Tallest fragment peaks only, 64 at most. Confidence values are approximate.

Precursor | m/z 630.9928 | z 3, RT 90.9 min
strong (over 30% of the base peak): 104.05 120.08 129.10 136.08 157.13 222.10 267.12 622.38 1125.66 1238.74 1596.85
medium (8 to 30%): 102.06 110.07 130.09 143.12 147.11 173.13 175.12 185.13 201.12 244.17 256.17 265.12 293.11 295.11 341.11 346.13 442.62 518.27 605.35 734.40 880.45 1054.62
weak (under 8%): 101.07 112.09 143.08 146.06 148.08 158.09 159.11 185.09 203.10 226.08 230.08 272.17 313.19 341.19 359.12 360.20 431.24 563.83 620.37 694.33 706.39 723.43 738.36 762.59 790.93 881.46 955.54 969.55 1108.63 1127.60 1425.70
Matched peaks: y1 at 175.12 | y2 at 272.17 | y5 at 622.38 | y6 at 723.43 | y9 at 1054.62 | y10 at 1125.66 | y11 at 1238.74 | y13^2 at 734.40 | y14 at 1596.85 | y15^2 at 880.45 | b2 at 295.11 | y1-17 at 158.09 | y5-17 at 605.35 | y6-17 at 706.39 | y10-17 at 1108.63 | a2 at 267.12 | int AA at 143.08 | int IA-28 at 157.13 | int IA at 185.13 | int ND at 230.08 | int IAA at 256.17 | int YE-28 at 265.12 | int YE at 293.11 | int END-18 at 341.11 | int END at 359.12 | imm(E) at 102.06 | imm(M) at 104.05 | imm(R-17) at 112.09 | imm(F) at 120.08 | imm(Y) at 136.08
Hits:
1. MYENDIAALFTPPRPR: 99%
Monoisotopic mass: 1889.9458 Da | Explained intensity: 66% | Protein match: Uncharacterized protein (HMPREF9195_00028, A0AA87NNV7) | Position in protein: 139-154 | Precursor neutral mass: 1889.957 Da | Order not shown by the fragments: N4-D5, A8-F10, P12-R14

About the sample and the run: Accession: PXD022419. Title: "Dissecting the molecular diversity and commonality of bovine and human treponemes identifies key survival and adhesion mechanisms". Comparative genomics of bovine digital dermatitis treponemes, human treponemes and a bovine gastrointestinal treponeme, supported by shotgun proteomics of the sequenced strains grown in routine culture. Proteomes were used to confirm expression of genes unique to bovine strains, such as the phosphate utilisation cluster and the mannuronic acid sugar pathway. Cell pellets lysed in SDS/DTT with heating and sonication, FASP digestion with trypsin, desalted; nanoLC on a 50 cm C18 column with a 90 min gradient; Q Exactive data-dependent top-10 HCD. Conditions of this sample: organism: Treponema sp. T19; material: cell pellet. Protease: trypsin. MS used: Q Exactive.